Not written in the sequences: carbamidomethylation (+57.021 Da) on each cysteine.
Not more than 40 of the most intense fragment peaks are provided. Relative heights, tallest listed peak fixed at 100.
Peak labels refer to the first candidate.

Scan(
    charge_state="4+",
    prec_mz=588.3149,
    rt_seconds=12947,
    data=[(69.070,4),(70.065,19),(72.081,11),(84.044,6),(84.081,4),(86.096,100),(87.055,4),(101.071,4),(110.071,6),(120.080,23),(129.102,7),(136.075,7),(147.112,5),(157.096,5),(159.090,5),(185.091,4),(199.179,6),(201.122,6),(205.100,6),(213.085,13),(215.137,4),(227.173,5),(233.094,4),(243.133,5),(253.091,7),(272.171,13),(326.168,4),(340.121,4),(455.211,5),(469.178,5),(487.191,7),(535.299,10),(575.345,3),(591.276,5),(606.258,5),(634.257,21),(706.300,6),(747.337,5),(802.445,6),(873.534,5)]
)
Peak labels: 147.112 y1 +K | 873.534 y8 | 575.345 y10(2+) +YL | 802.445 y14(2+) | 535.299 y14(3+) | 253.091 b2 +DH | 340.121 b3 +S | 487.191 b4 +F | 634.257 b5 +F | 747.337 b6 +I | 129.102 y1-18 | 469.178 b4-18 | 185.091 internal PD-28 | 199.179 internal LI-28 | 201.122 internal LS | 213.085 internal PD | 215.137 internal IE-28 | 227.173 internal LI | 243.133 internal IE | 326.168 internal IPD | 455.211 internal PDIE | 70.065 P immonium | 84.044 E-18 immonium | 84.081 K-17 immonium | 86.096 L/I immonium | 110.071 H immonium | 120.080 F immonium | 136.075 Y immonium
Interpretation: DHSFFIPDIEYLSDIKGLIK (confidence 90%)
PTMs: none
Formula: C111H168N24O32
Theoretical neutral mass: 2349.2256 Da
Mass error: +2.1 ppm
Share of listed intensity explained: 81%
Backbone bonds with an ion: 8 of 19
Protein match: Cytoplasmic 60S subunit biogenesis factor ZNF622 (ZNF622, Q969S3)
Species: Homo sapiens
Observed mass: 2349.230 Da
Order not fixed by the main ion series: D1-H2, P7-E10, Y11-L12, S13-I19

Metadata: The origin of the sample is Homo sapiens. Recorded for this sample: strain: U2OS; material: cells; method: SILAC labelling, Q Exactive. The enzyme used for digestion was trypsin. The experiment used HCD for fragmentation.